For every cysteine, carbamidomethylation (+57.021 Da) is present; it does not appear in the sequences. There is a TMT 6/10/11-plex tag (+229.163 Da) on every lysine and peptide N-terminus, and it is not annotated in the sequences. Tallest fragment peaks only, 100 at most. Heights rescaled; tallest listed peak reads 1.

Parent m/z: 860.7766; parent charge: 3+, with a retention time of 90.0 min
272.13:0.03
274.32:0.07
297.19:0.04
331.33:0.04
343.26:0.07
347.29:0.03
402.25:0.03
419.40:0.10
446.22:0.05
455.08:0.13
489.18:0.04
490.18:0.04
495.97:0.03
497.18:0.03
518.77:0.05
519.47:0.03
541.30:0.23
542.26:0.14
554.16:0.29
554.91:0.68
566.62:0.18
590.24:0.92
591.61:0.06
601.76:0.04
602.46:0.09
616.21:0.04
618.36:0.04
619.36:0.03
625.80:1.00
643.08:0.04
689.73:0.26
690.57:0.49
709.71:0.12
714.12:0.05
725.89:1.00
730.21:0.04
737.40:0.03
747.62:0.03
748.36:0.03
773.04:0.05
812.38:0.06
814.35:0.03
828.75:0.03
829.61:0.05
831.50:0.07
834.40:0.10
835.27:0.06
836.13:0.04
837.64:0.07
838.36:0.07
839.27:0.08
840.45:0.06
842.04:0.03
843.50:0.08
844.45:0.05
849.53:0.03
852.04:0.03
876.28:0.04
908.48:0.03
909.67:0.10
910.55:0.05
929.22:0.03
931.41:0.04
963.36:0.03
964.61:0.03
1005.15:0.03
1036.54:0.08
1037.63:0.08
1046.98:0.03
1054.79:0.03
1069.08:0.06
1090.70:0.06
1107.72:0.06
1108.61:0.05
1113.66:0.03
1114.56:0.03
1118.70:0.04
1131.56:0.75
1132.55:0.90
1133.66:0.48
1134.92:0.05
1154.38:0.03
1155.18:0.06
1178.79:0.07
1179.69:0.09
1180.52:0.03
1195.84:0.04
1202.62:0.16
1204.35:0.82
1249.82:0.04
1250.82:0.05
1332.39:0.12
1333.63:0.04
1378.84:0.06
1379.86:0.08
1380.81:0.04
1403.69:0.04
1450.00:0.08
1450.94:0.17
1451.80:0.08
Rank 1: TPLPAQAQAAAEAPAESEESQVR
Confidence: secure, 99%
Also possible: n/a
PTMs: only the fixed ones; Monoisotopic mass: 2579.3030 Da; Precursor mass error: +1.9 ppm; Explained intensity: 36%; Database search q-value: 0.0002; From protein: Charged multivesicular body protein 3 (PAPYR_1902, A0ABQ8UUL9); Location: 187-209; Observed mass: 2579.308 Da
Peak assignments: {"y2": 274.32, "b1": 331.33, "y3": 402.25, "b6(2+)": 419.40, "b7(2+)": 455.08, "b3": 541.30, "y10(2+)": 566.62, "y5": 618.36, "b11(2+)": 625.80, "b12(2+)": 689.73, "b13(2+)": 725.89, "y14(2+)": 737.40, "y15(2+)": 773.04, "y7": 834.40, "y7 isotope": 835.27, "b6": 837.64, "b8": 1036.54, "b9": 1107.72, "b9 isotope": 1108.61, "y10": 1131.56, "b10": 1178.79, "y11": 1202.62, "b11": 1249.82, "b12": 1378.84}

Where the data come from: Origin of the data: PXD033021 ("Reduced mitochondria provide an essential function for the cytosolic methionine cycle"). The sample derives from Paratrimastix pyriformis. Sample details: material: cells; tmt channels: differential centrifugation subcellular fractions (LOPIT). The protease here was trypsin. How were the spectra acquired? On Orbitrap Fusion, using CID. Expect fragment mass errors of up to 0.5 m/z.